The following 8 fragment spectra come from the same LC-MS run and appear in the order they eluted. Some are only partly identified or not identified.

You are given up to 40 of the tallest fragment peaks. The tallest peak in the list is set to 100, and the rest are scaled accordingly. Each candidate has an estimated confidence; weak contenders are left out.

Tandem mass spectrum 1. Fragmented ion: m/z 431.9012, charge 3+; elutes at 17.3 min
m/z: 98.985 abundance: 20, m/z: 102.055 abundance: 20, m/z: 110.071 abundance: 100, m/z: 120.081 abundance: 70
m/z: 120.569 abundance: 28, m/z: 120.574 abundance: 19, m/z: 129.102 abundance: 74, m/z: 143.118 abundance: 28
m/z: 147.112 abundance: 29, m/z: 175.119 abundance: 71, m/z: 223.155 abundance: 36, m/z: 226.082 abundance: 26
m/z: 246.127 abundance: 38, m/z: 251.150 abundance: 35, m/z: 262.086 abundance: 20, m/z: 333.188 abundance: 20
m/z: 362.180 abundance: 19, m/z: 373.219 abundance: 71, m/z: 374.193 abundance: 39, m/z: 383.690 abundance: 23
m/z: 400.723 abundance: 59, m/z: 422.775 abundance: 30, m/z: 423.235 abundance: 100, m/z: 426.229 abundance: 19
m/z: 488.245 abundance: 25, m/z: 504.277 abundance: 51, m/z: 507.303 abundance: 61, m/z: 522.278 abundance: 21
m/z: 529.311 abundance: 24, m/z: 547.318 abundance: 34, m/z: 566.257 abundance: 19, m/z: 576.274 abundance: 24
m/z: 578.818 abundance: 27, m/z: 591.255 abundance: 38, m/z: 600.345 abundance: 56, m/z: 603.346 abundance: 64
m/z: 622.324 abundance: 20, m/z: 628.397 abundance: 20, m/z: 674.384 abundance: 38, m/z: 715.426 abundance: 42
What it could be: {"HLEGEKAT(-h2o)LSAR": "75%"}
Labelled peaks:
m/z 175.119: y1
m/z 333.188: y3
m/z 529.311: y5
m/z 600.345: y6
m/z 522.278: y10++
m/z 578.818: y11++
m/z 251.150: b2
m/z 566.257: b5
m/z 362.180: b3-H2O
m/z 374.193: b7-H2O++
m/z 223.155: a2
m/z 426.229: p-NH3+++
m/z 102.055: imm(E)
m/z 110.071: imm(H)

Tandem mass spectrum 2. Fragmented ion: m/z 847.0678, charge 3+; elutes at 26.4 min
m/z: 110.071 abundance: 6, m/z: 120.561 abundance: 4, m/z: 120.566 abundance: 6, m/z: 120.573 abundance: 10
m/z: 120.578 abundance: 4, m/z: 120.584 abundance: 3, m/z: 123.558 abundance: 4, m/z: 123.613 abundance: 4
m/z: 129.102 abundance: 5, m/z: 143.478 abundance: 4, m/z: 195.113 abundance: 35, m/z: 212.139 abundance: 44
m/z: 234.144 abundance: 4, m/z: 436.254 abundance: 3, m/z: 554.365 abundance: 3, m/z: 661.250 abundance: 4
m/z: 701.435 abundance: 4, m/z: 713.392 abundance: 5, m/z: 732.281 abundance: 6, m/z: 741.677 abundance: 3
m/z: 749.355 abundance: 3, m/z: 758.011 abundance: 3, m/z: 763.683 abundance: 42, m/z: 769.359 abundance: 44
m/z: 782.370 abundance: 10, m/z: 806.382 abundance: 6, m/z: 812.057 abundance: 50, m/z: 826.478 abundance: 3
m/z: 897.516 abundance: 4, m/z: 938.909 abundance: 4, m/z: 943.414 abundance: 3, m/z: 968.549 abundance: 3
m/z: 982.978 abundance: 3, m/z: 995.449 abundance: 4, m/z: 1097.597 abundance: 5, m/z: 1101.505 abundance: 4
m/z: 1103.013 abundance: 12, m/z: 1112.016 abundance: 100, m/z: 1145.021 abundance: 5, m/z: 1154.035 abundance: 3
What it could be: {"K(cam)MEESRDDQHEEAALSAAHLSK": "20%", "KM(cam)EESRDDQHEEAALSAAHLSK": "10%", "(cam)-KMEESRDDQHEEAALSAAHLSK": "5%"}
Labelled peaks, taking the likeliest candidate:
m/z 234.144: y2
m/z 713.392: y7
m/z 826.478: y8
m/z 897.516: y9
m/z 968.549: y10
m/z 1097.597: y11
m/z 982.978: y18++
m/z 1112.016: y20++
m/z 741.677: y20+++
m/z 129.102: y1-H2O
m/z 1103.013: y20-H2O++
m/z 1145.021: b20-NH3++
m/z 110.071: imm(H)

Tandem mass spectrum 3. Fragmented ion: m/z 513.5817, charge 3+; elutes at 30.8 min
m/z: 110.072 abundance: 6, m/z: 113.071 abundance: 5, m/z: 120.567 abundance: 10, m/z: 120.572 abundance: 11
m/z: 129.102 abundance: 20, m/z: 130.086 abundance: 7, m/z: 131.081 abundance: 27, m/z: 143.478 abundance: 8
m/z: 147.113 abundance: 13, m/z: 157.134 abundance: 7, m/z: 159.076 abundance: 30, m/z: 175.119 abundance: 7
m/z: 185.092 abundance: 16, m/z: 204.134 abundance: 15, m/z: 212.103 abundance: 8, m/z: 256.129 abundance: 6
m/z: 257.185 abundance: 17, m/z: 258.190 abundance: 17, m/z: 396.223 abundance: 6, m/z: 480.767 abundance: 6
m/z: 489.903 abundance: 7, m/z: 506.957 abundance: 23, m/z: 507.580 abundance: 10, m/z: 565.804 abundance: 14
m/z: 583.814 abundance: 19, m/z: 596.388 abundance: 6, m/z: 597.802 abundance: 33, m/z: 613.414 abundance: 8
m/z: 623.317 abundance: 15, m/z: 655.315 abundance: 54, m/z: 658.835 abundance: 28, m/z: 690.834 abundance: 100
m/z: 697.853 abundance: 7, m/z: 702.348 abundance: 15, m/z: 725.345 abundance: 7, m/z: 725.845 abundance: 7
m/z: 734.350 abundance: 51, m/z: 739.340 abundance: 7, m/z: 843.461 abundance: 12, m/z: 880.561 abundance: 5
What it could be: {"ASADSM(ox)ID(cam)RVC(cam)IK": "70%"}
Labelled peaks:
m/z 147.113: y1
m/z 480.767: y7++
m/z 597.802: y9++
m/z 655.315: y10++
m/z 690.834: y11++
m/z 734.350: y12++
m/z 489.903: y12+++
m/z 159.076: b2
m/z 129.102: y1-H2O
m/z 130.086: y1-NH3
m/z 565.804: y9-CH4SO++
m/z 623.317: y10-CH4SO++
m/z 658.835: y11-CH4SO++
m/z 702.348: y12-CH4SO++
m/z 725.345: y12-H2O++
m/z 212.103: b3-H2O
m/z 131.081: a2
m/z 507.580: p-H2O+++
m/z 725.845: y12-H2O++ isotope

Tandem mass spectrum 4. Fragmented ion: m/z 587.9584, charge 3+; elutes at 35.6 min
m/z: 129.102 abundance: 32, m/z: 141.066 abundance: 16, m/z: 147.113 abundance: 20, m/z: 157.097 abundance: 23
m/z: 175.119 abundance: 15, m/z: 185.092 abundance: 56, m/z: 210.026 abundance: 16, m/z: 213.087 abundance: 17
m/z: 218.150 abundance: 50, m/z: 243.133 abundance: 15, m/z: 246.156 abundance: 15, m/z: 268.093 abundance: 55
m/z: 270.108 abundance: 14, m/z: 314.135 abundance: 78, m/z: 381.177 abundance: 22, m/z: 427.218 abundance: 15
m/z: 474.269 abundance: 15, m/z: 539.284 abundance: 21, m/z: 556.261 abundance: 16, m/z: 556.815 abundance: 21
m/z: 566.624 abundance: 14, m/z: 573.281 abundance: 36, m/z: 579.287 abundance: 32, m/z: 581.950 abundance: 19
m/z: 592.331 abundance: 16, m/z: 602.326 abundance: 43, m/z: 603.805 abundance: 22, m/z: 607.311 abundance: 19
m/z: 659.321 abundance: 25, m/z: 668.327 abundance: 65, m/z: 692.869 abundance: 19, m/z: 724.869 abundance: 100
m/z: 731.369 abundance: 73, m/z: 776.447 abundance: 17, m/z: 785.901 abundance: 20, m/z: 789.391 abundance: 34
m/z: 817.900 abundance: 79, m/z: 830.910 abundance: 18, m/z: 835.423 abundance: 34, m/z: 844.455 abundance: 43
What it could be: {"(+26)-TGELEENKDIM(ox)LEAK": "85%"}
Error: +1.8 ppm
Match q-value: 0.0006
Protein match: Chromosome condensation protein dpy-27 (dpy-27, P48996)
Organism: Caenorhabditis elegans
Labelled peaks:
m/z 147.113: y1
m/z 218.150: y2
m/z 607.311: y5
m/z 835.423: y7
m/z 539.284: y9++
m/z 603.805: y10++
m/z 668.327: y11++
m/z 724.869: y12++
m/z 789.391: y13++
m/z 817.900: y14++
m/z 185.092: b2
m/z 314.135: b3
m/z 427.218: b4
m/z 556.261: b5
m/z 129.102: y1-H2O
m/z 659.321: y11-H2O++
m/z 692.869: y12-CH4SO++
m/z 785.901: y14-CH4SO++
m/z 157.097: a2
m/z 566.624: p-CH4SO+++
m/z 581.950: p-H2O+++
m/z 243.133: int. EL

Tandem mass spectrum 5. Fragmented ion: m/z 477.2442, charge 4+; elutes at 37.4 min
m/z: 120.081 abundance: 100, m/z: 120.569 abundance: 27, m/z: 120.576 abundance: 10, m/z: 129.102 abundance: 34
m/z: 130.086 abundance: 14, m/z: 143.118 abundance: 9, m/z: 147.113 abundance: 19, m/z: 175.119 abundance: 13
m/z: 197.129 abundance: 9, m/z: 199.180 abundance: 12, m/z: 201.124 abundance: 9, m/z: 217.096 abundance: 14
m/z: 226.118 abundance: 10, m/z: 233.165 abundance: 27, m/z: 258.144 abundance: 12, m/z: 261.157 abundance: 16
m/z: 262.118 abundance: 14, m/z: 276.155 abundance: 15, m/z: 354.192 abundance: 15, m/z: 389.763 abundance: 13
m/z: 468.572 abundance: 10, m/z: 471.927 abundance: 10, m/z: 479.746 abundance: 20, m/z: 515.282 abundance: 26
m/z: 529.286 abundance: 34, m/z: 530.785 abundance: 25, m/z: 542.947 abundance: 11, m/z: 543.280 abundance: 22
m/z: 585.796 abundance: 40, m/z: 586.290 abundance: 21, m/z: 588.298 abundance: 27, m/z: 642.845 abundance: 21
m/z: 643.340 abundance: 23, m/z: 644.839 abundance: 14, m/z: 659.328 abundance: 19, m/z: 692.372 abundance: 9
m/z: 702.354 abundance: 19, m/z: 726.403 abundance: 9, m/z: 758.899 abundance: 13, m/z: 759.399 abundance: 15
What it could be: {"FNQLDLDLKNK(cam)EDEK": "25%", "FNQLDLDLK(cam)NKEDEK": "20%", "FNQLDLDLKNKED(cam)EK": "10%", "FNQLDLDLKNKE(cam)DEK": "10%"}
Labelled peaks, taking the likeliest candidate:
m/z 147.113: y1
m/z 276.155: y2
m/z 530.785: y8++
m/z 354.192: y8+++
m/z 588.298: y9++
m/z 644.839: y10++
m/z 702.354: y11++
m/z 468.572: y11+++
m/z 758.899: y12++
m/z 262.118: b2
m/z 129.102: y1-H2O
m/z 130.086: y1-NH3
m/z 258.144: y2-H2O
m/z 120.081: imm(F)
m/z 759.399: y12++ isotope

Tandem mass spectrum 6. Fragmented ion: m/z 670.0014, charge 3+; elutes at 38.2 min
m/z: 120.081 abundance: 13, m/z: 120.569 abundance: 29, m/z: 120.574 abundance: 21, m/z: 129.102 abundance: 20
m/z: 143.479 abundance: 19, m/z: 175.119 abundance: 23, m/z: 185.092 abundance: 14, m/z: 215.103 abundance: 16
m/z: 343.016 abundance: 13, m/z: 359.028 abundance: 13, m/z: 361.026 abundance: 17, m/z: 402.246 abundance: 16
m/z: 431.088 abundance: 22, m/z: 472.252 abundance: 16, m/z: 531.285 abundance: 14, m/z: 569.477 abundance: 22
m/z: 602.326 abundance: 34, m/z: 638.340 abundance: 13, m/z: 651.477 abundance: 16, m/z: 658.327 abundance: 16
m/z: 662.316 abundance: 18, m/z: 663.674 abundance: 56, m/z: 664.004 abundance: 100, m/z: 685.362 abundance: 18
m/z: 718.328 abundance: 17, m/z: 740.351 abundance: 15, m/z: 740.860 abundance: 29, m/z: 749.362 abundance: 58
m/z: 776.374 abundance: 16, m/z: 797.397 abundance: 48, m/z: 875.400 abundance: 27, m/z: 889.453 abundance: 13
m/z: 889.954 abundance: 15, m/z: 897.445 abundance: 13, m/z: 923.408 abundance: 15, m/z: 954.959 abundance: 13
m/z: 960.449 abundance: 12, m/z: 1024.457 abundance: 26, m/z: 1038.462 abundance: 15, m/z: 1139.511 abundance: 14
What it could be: unknown

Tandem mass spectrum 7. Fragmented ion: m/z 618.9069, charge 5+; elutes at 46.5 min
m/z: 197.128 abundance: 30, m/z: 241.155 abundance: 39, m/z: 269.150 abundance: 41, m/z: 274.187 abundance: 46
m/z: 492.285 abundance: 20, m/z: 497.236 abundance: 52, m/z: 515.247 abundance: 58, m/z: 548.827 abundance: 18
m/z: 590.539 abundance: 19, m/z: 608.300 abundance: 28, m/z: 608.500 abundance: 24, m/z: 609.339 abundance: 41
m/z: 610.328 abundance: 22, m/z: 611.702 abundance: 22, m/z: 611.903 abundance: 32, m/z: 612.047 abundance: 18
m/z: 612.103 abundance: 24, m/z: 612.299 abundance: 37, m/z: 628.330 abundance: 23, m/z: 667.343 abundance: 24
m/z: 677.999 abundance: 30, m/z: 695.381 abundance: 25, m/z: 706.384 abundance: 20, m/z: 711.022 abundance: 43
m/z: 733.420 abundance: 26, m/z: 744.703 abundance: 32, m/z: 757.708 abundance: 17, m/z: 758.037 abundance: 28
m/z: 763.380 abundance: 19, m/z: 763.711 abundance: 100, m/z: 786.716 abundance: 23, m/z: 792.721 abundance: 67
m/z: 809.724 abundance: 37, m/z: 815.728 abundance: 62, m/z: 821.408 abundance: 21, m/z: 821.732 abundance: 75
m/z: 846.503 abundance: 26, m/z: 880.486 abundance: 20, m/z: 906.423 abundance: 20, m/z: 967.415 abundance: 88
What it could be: {"QIDSALSSGTVM(ox)RDSN(deam)GEEIHLTLESRK": "70%"}
Labelled peaks:
m/z 733.420: y6
m/z 846.503: y7
m/z 492.285: y8++
m/z 548.827: y9++
m/z 706.384: y12++
m/z 677.999: y17+++
m/z 711.022: y18+++
m/z 744.703: y19+++
m/z 763.711: y20+++
m/z 792.721: y21+++
m/z 821.732: y22+++
m/z 515.247: b5
m/z 628.330: b6
m/z 497.236: b5-H2O

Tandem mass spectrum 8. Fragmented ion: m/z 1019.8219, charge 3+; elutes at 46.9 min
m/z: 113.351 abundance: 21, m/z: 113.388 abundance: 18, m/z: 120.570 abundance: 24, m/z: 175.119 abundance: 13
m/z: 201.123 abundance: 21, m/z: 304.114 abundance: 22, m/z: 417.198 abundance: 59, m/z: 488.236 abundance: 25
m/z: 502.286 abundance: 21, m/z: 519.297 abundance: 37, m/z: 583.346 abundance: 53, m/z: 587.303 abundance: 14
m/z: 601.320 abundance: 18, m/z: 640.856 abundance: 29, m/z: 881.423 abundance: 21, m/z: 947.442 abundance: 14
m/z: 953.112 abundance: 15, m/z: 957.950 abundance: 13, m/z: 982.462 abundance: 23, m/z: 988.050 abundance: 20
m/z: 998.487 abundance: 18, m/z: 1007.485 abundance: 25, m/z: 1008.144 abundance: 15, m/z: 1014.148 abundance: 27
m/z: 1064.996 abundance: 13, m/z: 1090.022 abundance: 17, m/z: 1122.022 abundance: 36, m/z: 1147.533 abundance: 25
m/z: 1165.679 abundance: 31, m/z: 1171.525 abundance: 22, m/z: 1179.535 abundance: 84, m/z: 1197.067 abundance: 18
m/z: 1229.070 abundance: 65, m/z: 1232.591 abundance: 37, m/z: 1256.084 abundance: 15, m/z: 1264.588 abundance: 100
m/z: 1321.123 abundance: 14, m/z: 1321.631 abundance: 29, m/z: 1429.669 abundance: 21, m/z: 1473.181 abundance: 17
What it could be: {"ISTDIAVDNDVNM(ox)EEDDKPGPSRPATVR": "90%"}
Error: +2.7 ppm
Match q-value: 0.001
Protein match: Condensin complex subunit capg-1 (capg-1, G5EFJ4)
Organism: Caenorhabditis elegans
Labelled peaks:
m/z 175.119: y1
m/z 519.297: y10++
m/z 1165.679: y11
m/z 583.346: y11++
m/z 640.856: y12++
m/z 957.950: y17++
m/z 1007.485: y18++
m/z 1064.996: y19++
m/z 1122.022: y20++
m/z 1179.535: y21++
m/z 1229.070: y22++
m/z 1264.588: y23++
m/z 1321.123: y24++
m/z 953.112: y26+++
m/z 201.123: b2
m/z 417.198: b4
m/z 601.320: b6
m/z 998.487: y18-H2O++
m/z 1090.022: y20-CH4SO++
m/z 1147.533: y21-CH4SO++
m/z 1197.067: y22-CH4SO++
m/z 1232.591: y23-CH4SO++
m/z 1256.084: y23-NH3++
m/z 1014.148: p-NH3+++
m/z 304.114: int. STD
m/z 1321.631: y24++ isotope

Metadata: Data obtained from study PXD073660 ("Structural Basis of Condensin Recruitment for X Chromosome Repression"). Species sampled: Caenorhabditis elegans. Conditions of this sample: treatment: BS3 cross-linking; dose: 0.5 mM BS3; extract: in-gel trypsin digest of cross-linked bands. Protease: trypsin. Acquisition was done on Orbitrap Ascend.